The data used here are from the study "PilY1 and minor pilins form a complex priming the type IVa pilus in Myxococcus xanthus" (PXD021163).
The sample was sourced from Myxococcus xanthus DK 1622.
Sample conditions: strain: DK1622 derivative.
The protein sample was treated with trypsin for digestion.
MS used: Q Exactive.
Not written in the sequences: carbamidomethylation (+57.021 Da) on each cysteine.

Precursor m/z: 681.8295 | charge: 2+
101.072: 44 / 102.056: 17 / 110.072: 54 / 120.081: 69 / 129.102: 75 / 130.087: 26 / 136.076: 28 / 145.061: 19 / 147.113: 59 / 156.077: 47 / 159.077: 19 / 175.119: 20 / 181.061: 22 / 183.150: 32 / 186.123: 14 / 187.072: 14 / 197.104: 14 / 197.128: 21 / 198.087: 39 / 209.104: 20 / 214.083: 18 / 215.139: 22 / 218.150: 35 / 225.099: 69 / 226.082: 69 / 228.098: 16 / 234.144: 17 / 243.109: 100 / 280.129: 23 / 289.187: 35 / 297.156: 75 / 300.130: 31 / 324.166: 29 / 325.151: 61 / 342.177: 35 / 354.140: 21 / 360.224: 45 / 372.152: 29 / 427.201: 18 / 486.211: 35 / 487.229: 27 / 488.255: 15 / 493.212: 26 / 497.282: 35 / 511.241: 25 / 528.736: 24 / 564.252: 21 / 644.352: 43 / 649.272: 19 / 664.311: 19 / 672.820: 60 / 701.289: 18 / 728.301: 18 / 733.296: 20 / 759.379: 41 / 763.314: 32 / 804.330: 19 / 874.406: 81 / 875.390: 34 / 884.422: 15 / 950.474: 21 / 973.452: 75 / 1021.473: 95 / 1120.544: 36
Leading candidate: QNVFDDFHAAAK
Posterior probability: 0.99
Elemental formula: C61H87N17O19
Calculated mass: 1361.6364 Da
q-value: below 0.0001
Source protein: prolyl oligopeptidase (MXAN_3129, Q1D7P1)
Neutral mass: 1361.644 Da
Order not fixed by the main ion series: Q1-N2
Fragment matches: y1 (147.113); y2 (218.150); y3 (289.187); y4 (360.224); y5 (497.282); y6 (644.352); y7 (759.379); y8 (874.406); y9 (1021.473); y9^2 (511.241); y10 (1120.544); b2 (243.109); b3 (342.177); y1-H2O (129.102); y1-NH3 (130.087); b2-H2O (225.099); b2-NH3 (226.082); b3-H2O (324.166); b3-NH3 (325.151); b6-H2O (701.289); b8-H2O^2 (493.212); b9-H2O^2 (528.736); b10-H2O^2 (564.252); a1 (101.072); precursor-H2O^2 (672.820); internal HA (209.104); immonium H (110.072); immonium F (120.081)